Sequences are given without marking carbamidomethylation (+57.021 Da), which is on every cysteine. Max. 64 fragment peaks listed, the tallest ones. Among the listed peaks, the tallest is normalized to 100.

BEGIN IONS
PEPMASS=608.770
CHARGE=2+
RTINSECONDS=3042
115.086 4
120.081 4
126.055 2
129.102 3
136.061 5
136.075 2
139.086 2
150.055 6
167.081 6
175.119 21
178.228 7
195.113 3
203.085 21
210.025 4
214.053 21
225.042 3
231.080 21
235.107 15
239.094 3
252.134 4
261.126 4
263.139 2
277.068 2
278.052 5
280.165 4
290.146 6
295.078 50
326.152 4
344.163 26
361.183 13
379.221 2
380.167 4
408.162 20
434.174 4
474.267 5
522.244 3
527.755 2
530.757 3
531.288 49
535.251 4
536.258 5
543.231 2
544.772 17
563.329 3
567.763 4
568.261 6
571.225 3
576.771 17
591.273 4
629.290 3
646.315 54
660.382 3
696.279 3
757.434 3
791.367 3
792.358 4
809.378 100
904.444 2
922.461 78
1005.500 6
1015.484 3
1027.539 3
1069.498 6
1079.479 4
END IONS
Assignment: M[Oxidation]M[Oxidation]LYDGLADR - 0.99
PTMs: oxidation on M1 and oxidation on M2
Molecular formula: C50H81N13O18S2
Monoisotopic mass: 1215.5264 Da
Intensity explained: 72%
Backbone bonds with an ion: 9 of 9
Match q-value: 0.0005
Protein: Uncharacterized protein (A0A8W8KXV6)
Residues: 201-210
Identified fragments: imm. Y (136.08), y1 (175.12), b2-CH4SO (231.08), internal-M[Oxidation]L (261.13), b2-H2O (277.07), y2 (290.15), b2 (295.08), b3-CH4SO (344.16), y3 (361.18), a3 (380.17), b3 (408.16), y4 (474.27), y5 (531.29), y9^2+ (535.25), a4 (543.23), b4 (571.23), prec-CH4SO^2+ (576.77), y6-NH3 (629.29), y6 (646.32), y7-H2O (791.37), y7-NH3 (792.36), y7 (809.38), y8-H2O (904.44), y8 (922.46), y9-CH4SO (1005.50), y9 (1069.50)

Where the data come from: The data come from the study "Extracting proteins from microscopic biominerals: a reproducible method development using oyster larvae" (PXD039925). This sample is of Magallana hongkongensis origin. Conditions of this sample: material: larval shell; time: larva. Proteolytic enzyme: trypsin. The spectra come from Orbitrap Fusion Lumos, and fragmentation was by HCD.